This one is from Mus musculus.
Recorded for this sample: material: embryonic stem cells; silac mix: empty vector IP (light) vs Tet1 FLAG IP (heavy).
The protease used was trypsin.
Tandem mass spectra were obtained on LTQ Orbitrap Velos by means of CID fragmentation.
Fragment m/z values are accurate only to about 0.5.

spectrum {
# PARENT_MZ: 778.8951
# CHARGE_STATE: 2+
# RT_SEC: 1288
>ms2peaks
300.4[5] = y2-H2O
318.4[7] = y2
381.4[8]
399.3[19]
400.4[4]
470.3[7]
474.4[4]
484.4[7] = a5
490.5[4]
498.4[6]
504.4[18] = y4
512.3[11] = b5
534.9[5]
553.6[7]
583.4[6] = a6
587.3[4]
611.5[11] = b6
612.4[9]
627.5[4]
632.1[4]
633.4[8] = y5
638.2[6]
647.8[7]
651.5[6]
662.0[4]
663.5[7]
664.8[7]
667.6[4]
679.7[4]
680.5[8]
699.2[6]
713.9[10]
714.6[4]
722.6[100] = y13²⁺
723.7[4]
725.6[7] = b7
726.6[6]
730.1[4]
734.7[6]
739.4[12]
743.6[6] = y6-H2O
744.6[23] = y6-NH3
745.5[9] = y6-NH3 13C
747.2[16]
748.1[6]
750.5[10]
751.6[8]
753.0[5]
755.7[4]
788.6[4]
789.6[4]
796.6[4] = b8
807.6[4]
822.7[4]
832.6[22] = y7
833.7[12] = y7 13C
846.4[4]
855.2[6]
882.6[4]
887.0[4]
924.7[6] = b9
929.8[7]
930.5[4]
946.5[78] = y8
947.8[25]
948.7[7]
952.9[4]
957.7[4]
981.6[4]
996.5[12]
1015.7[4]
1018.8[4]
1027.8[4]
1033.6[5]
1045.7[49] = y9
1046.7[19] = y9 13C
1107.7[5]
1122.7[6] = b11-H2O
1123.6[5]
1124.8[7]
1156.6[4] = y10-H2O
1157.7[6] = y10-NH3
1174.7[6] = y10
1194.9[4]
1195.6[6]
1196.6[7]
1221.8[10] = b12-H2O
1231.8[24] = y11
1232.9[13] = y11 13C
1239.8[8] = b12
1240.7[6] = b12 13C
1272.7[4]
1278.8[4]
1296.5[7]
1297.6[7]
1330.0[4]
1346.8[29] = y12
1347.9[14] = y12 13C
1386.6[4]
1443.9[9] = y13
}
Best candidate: LPDGEVNAQESVYK[Label:13C(6)15N(2)]
How sure: confident
Calculated mass: 1555.7610 Da; Matched intensity: 57%; Backbone bonds with an ion: 11 of 13; Source protein: Glutamine and serine-rich protein 1 (Qser1, A0A338P6K9); Residues: 640-653; Organism: Mus musculus; Measured neutral mass: 1555.776 Da